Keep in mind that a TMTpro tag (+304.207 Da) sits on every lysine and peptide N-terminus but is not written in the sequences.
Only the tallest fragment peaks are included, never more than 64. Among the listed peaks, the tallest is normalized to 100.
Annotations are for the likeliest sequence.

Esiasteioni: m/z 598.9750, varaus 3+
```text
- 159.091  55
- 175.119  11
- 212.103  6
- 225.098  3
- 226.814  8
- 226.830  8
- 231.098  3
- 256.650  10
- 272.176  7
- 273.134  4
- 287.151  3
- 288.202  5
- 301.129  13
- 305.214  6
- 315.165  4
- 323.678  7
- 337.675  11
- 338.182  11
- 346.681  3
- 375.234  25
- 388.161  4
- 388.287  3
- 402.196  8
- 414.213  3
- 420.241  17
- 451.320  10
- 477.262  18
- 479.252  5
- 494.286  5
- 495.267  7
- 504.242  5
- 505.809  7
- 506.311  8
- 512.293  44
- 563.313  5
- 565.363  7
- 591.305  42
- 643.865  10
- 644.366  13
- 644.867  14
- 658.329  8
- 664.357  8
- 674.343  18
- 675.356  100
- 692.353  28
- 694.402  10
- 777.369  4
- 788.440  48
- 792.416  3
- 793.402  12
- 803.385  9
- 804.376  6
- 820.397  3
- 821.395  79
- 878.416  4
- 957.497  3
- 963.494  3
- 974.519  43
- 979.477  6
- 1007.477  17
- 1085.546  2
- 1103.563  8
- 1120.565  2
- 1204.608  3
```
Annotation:
175.119: y(1)+ +R
288.202: y(2)+ +L
375.234: y(3)+ +S
512.293: y(4)+ +H
256.650: y(4)++
675.356: y(5)+ +Y
338.182: y(5)++
788.440: y(6)+ +I
974.519: y(7)+ +W
1103.563: y(8)+ +E
1204.608: y(9)+ +T
420.241: b(1)+ +D
477.262: b(2)+ +G
591.305: b(3)+ +N
692.353: b(4)+ +T
821.395: b(5)+ +E
1007.477: b(6)+ +W
1120.565: b(7)+ +I
494.286: y(4)-H2O+
495.267: y(4)-NH3+
658.329: y(5)-NH3+
957.497: y(7)-NH3+
479.252: y(7)-NH3++
1085.546: y(8)-H2O+
674.343: b(4)-H2O+
803.385: b(5)-H2O+
804.376: b(5)-NH3+
563.313: a(3)+
664.357: a(4)+
793.402: a(5)+
979.477: a(6)+
225.098: internal-HS
231.098: internal-TE
273.134: internal-YH-CO
301.129: internal-YH
388.161: internal-YHS
414.213: internal-IYH
159.091: Imm-W
305.214: intact tag
Putative peptide: DGNTEWIYHSLR, very strong
Mods: only the fixed ones | Elemental formula: C74[13C]7H120N20[15N]2O24 | Calculated monoisotopic mass: 1793.9021 Da | Explained intensity: 80% | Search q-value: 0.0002 | From protein: KAP NTPase domain-containing protein (Bd0194, Q6MR98) | Protein positions: 570-581 | Organism: Bdellovibrio bacteriovorus

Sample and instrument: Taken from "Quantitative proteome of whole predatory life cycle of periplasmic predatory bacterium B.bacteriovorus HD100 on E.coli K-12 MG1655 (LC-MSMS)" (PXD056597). The sample originates from Bdellovibrio bacteriovorus HD100. Peptides were produced with trypsin as the protease. Spectrometer: Orbitrap Fusion Lumos.